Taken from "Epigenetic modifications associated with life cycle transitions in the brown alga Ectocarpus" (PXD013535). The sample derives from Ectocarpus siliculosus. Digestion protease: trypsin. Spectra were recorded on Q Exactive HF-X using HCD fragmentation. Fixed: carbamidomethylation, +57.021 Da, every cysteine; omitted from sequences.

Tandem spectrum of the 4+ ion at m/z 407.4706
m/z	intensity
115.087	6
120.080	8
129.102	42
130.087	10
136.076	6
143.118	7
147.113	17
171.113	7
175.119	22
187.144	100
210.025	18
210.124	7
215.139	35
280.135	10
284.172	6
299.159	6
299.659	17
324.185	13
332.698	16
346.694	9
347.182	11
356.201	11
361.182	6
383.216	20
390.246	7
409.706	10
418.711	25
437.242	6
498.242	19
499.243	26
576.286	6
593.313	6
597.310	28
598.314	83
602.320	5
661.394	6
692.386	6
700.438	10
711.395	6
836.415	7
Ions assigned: 120.08 immonium F; 129.10 y1-18; 130.09 y1-17; 147.11 y1; 284.17 y2; 346.69 b6(2+); 418.71 y7(2+); 576.29 b5-17; 593.31 b5; 692.39 b6; 836.42 y7
ID: VKHNNVVPNGHFHK (prob. 0.90)
Mods: none; Elemental formula: C73H111N25O18; Theoretical neutral mass: 1625.8539 Da; Intensity explained: 21%; Bonds covered: 5 of 13; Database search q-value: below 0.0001